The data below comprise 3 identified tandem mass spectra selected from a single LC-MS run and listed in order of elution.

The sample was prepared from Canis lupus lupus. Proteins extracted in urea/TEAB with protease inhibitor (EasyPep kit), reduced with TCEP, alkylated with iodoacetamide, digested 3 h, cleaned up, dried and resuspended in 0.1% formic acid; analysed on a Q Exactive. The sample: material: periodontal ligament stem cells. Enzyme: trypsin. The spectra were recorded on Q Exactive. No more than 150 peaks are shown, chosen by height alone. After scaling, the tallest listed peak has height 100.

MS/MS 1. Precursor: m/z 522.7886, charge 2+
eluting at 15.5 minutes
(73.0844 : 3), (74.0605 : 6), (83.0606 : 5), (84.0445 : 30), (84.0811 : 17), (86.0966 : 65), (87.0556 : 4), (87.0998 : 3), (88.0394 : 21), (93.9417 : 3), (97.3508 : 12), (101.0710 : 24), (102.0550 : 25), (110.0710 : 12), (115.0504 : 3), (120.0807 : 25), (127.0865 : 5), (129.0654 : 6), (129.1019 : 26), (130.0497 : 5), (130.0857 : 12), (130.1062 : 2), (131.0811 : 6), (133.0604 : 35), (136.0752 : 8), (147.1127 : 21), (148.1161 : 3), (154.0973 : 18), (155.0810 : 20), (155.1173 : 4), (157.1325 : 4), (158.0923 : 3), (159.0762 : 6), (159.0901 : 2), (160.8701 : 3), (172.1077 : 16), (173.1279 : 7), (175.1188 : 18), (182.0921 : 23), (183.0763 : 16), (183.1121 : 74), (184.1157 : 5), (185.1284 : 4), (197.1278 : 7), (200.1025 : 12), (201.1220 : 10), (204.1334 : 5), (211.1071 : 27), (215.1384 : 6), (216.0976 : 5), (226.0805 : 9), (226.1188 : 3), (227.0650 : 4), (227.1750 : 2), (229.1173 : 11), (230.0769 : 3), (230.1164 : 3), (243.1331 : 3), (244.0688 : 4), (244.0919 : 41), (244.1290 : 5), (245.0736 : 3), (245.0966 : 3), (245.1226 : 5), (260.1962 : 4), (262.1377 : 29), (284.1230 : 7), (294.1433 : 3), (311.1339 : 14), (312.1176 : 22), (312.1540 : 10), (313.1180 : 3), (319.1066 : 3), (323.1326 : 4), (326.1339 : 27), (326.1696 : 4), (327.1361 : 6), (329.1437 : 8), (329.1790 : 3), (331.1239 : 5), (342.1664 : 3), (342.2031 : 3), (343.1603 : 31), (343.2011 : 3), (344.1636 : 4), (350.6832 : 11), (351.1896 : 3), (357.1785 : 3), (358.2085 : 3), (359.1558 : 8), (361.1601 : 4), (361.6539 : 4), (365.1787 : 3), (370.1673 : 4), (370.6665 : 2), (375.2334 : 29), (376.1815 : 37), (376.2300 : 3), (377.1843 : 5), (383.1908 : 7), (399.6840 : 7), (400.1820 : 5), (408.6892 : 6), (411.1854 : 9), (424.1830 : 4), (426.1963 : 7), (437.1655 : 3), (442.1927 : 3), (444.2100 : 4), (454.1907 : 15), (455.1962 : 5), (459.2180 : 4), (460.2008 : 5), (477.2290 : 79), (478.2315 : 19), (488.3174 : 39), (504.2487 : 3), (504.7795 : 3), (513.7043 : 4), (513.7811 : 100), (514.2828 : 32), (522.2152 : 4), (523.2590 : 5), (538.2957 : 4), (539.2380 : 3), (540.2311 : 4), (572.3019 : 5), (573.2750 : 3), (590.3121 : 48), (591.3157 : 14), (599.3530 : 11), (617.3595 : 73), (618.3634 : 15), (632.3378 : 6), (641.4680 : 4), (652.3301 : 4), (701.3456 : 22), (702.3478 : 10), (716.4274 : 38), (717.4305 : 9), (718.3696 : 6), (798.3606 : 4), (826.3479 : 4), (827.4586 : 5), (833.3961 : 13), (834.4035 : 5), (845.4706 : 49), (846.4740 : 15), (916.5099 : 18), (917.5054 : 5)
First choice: QAEVELLSR
Conf.: 0.99
Assigned peaks:
parent-H2O^2+: 513.7811
y5: 617.3595
imm L/I: 86.0966
y7: 845.4706
y4: 488.3174
y6: 716.4274
parent-H2O^2+ M+1: 514.2828
imm E-H2O: 84.0445
y3: 375.2334
imm E: 102.0550
a1: 101.0710
b2-H2O: 182.0921
b3-NH3: 312.1176
y8: 916.5099
y1: 175.1188
a2: 172.1077
b2-NH3: 183.0763
y5 M+1: 618.3634
y7 M+1: 846.4740
b3-H2O: 311.1339
b2: 200.1025
y5-H2O: 599.3530
b4-NH3: 411.1854
y6 M+1: 717.4305
b3: 329.1437
y8 M+1: 917.5054
y7-H2O: 827.4586
y2-NH3: 245.1226
b6-H2O: 652.3301
b5-NH3: 540.2311
VEL internal: 342.2031
imm L/I M+1: 87.0998
y3-NH3: 358.2085
b3-NH3 M+1: 313.1180
y1-NH3: 158.0923

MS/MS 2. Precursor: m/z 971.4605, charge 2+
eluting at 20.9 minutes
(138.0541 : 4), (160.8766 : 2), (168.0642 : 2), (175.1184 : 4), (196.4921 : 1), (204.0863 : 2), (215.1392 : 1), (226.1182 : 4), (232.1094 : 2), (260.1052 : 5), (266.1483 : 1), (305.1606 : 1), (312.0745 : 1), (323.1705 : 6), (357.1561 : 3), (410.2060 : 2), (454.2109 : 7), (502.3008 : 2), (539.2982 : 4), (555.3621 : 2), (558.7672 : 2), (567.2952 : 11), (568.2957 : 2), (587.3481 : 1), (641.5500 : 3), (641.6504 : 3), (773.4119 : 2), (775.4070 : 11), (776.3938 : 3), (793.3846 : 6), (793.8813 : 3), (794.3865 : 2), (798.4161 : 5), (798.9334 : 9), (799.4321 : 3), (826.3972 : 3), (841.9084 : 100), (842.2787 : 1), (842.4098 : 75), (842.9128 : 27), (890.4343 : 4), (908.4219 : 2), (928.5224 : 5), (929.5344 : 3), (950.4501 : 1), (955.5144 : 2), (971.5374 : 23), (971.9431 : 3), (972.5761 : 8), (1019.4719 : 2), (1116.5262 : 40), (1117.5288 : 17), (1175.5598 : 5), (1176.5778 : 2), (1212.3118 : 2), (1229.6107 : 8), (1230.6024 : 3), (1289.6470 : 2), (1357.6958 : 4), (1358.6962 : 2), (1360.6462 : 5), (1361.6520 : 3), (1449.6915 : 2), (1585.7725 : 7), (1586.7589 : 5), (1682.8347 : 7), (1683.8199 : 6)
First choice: VC(+57.02)PPQMLPEDGANLSSAR
Conf.: 0.99
Assigned peaks:
y16^2+: 841.9084
y16^2+ M+1: 842.4098
y11: 1116.5262
y16^2+ M+2: 842.9128
y11 M+1: 1117.5288
PPQML internal: 567.2952
y8: 775.4070
y12: 1229.6107
y15: 1585.7725
b4: 454.2109
y16: 1682.8347
PPQ internal: 323.1705
y15^2+: 793.3846
b2: 260.1052
y13: 1360.6462
PQ internal: 226.1182
y1: 175.1184
y9: 890.4343
y13 M+1: 1361.6520
y15^2+ M+1: 793.8813
b3: 357.1561
b7: 826.3972
y15^2+ M+2: 794.3865
PPQML internal M+1: 568.2957
y10: 1019.4719
a2: 232.1094
y11^2+: 558.7672

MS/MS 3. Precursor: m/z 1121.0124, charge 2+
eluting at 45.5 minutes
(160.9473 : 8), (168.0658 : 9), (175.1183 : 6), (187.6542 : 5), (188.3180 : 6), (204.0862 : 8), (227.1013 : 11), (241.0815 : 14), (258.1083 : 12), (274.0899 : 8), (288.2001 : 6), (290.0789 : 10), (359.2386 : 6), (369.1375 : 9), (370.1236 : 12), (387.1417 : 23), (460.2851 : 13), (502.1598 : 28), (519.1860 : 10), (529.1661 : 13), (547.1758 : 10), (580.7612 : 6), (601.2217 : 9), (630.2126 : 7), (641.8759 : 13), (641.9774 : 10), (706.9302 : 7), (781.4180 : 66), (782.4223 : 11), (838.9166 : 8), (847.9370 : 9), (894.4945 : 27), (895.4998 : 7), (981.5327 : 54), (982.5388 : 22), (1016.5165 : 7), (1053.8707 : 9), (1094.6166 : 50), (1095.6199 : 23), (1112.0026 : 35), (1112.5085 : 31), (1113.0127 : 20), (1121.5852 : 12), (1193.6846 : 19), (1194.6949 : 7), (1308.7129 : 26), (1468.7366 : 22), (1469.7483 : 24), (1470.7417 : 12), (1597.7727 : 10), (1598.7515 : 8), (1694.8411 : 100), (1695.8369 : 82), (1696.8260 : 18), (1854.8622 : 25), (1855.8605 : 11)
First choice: QEEC(+57.02)PEC(+57.02)DVLSLGTYTAIR
Conf.: 0.99
Assigned peaks:
y15: 1694.8411
y15 M+1: 1695.8369
y7: 781.4180
y9: 981.5327
y10: 1094.6166
parent-H2O^2+: 1112.0026
parent-H2O^2+ M+1: 1112.5085
PEC(+57.02)D internal: 502.1598
y8: 894.4945
y12: 1308.7129
y16: 1854.8622
y13 M+1: 1469.7483
y10 M+1: 1095.6199
y13: 1468.7366
y9 M+1: 982.5388
parent-H2O^2+ M+2: 1113.0127
y11: 1193.6846
y15 M+2: 1696.8260
b2-NH3: 241.0815
b4-H2O: 529.1661
y4: 460.2851
b3-NH3: 370.1236
b2: 258.1083
y13 M+2: 1470.7417
y16 M+1: 1855.8605
PE internal: 227.1013
y7 M+1: 782.4223
EC(+57.02) internal: 290.0789
a4: 519.1860
b4: 547.1758
y14: 1597.7727
b3-H2O: 369.1375
y15-H2O^2+: 838.9166
y11 M+1: 1194.6949
y8 M+1: 895.4998
y3: 359.2386
y1: 175.1183
y2: 288.2001